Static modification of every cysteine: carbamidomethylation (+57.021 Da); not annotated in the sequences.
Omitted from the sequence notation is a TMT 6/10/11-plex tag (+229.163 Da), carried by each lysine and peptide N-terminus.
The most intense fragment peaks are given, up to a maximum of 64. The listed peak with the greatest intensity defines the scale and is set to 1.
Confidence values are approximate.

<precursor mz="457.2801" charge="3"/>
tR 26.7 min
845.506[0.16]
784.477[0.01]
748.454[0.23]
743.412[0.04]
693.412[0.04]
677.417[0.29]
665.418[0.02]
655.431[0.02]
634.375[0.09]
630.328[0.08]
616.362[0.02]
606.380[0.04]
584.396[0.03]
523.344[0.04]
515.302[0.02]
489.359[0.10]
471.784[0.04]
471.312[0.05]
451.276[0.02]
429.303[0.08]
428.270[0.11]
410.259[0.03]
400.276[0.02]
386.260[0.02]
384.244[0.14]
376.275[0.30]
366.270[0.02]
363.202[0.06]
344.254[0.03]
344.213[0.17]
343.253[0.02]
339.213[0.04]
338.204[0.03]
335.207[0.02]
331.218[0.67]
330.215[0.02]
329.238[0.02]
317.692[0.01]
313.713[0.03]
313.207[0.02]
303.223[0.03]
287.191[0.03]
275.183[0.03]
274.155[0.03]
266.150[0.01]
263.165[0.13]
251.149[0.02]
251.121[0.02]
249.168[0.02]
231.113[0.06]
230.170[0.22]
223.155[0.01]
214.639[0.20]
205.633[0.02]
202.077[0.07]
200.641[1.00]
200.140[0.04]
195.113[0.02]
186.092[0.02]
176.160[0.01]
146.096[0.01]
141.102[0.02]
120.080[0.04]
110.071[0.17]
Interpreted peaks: y1 = 376.275, y2 = 523.344, y3 = 606.380, y4 = 677.417, y4^2 = 339.213, y5 = 748.454, y6 = 845.506, y7^2 = 471.784, b1 = 331.218, b2 = 428.270, b5 = 693.412, b2-18 = 410.259, a1 = 303.223, a2 = 400.276, a5 = 665.418, precursor-18^3 = 451.276, int PPA = 266.150, int PPPA = 363.202, immonium F = 120.080, cleaved tag = 230.170
Proposed peptide: TPPPAAT[Dehydrated]FK
Reliability: strong
Molecular formula: C60[13C]8H106N12[15N]2O15
Share of listed intensity explained: 44%

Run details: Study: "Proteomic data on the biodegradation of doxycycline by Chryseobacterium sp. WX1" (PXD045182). In terms of species, the sample is from Chryseobacterium sp. P567. Conditions of this sample: strain: WX1; material: cells; time: 24 h; medium: doxycycline degradation medium. The protease used was trypsin. Fragment spectra were generated by HCD and measured on Orbitrap Exploris 480.